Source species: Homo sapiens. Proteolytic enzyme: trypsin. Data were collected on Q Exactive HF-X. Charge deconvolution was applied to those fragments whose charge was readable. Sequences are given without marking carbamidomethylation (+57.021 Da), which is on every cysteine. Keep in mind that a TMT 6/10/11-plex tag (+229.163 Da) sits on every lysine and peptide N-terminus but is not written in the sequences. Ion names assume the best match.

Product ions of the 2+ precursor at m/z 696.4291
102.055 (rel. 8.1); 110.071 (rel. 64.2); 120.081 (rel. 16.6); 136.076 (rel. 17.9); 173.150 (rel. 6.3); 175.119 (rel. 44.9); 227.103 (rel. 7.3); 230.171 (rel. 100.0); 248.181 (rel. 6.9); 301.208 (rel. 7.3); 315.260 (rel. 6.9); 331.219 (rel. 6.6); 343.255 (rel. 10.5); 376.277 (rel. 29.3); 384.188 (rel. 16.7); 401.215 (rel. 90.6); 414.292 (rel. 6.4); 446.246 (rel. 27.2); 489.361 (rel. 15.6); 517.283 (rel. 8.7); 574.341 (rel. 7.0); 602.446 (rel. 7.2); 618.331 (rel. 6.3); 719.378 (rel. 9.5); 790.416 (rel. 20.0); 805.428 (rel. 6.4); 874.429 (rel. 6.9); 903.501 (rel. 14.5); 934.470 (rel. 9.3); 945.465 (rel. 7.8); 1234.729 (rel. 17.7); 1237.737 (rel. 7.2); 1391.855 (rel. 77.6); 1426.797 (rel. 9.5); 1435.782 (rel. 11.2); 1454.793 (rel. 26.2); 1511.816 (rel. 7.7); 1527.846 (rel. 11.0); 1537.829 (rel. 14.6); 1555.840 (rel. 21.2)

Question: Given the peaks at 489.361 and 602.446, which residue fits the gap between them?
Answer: The residue matching the gap of 113.085 is leucine or isoleucine (L/I), residue mass 113.084.

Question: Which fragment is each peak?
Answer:
230.171  intact tag
1391.855  precursor
376.277  y1
446.246  b2
790.416  b6
489.361  y2
903.501  b7
719.378  b5
517.283  b3
602.446  y3
331.219  b1
618.331  b4

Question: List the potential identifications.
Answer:
#1 TDATTAIIK (prob. 99%)

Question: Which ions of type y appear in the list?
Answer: y1, y2 and y3.

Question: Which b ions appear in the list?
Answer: b1, b2, b3, b4, b5, b6 and b7.